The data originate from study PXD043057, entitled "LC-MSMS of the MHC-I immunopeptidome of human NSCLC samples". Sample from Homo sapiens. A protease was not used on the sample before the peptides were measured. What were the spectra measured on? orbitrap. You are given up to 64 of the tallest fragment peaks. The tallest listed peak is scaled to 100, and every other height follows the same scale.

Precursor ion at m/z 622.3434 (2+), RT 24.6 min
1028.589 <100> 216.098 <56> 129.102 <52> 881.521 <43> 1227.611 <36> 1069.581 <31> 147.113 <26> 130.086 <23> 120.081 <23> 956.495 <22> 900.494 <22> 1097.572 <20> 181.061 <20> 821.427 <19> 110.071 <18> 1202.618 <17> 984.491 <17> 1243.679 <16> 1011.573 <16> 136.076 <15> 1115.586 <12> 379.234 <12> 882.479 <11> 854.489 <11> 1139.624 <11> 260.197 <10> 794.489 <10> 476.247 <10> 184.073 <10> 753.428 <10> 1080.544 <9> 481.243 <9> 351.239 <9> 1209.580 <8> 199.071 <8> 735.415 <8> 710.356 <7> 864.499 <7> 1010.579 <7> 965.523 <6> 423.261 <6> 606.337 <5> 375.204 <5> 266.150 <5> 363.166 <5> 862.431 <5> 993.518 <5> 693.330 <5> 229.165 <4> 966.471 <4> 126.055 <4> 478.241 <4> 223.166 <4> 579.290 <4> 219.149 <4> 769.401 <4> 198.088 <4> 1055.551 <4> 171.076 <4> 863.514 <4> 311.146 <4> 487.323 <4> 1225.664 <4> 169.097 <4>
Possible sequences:
- SQFSSRKYLK (confidence 0.99)
Modified residues: none
Calculated monoisotopic mass: 1242.6721 Da
Explained intensity: 63%
Bond coverage: 7 of 9
Source protein: Interferon-induced GTP-binding protein Mx2 (MX2, P20592)
Organism: Homo sapiens
Measured neutral mass: 1242.672 Da
Interpreted peaks: 120.08 (immonium F); 129.10 (y1-H2O); 130.09 (y1-NH3); 136.08 (immonium Y); 147.11 (y1); 198.09 (b2-H2O); 199.07 (b2-NH3); 216.10 (b2); 260.20 (y2); 363.17 (b3); 423.26 (y3); 478.24 (int(FSSR)); 693.33 (b6); 794.49 (y6); 821.43 (b7); 863.51 (y7-H2O); 864.50 (y7-NH3); 881.52 (y7); 956.50 (a8); 966.47 (b8-H2O); 984.49 (b8); 1010.58 (y8-H2O); 1028.59 (y8); 1069.58 (a9); 1080.54 (b9-NH3); 1097.57 (b9); 1139.62 (y9-NH3); 1243.68 (parent)